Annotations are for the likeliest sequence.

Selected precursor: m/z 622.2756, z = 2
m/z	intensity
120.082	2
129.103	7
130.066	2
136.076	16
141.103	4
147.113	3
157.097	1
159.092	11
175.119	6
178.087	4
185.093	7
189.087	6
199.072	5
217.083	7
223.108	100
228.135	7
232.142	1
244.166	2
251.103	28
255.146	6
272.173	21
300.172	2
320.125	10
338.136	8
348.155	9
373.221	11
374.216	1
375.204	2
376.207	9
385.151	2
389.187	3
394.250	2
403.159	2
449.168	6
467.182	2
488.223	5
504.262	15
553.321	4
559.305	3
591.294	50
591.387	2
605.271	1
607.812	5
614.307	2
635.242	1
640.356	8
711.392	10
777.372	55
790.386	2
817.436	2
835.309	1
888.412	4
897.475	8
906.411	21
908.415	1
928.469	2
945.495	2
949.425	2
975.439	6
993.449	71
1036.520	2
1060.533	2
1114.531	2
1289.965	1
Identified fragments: 175.119 y1 +R, 272.173 y2 +P, 373.221 y3 +T, 504.262 y4 +M, 591.294 y5 +S, 777.372 y6 +W, 389.187 y6^2, 906.411 y7 +E, 993.449 y8 +S, 251.103 b2 +SY, 338.136 b3 +S, 467.182 b4 +E, 255.146 y2-17, 888.412 y7-18, 975.439 y8-18, 488.223 y8-18^2, 320.125 b3-18, 449.168 b4-18, 635.242 b5-18, 223.108 a2, 189.087 internal SE-28, 199.072 internal SE-18, 217.083 internal SE, 136.076 Imm-Y, 159.092 Imm-W
Proposed sequence: SYSEWSMTPR
Confidence: very high, 99%
Also possible: none close
Modified residues: none | Chemical formula: C54H78N14O18S | Precursor error: +2.2 ppm | Intensity explained: 78% | Bonds covered: 8 of 9 | Protein match: Interleukin-22 receptor subunit alpha-2 (IL22RA2, Q969J5)

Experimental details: The biological source of the sample is Homo sapiens. Ions fragmented via HCD.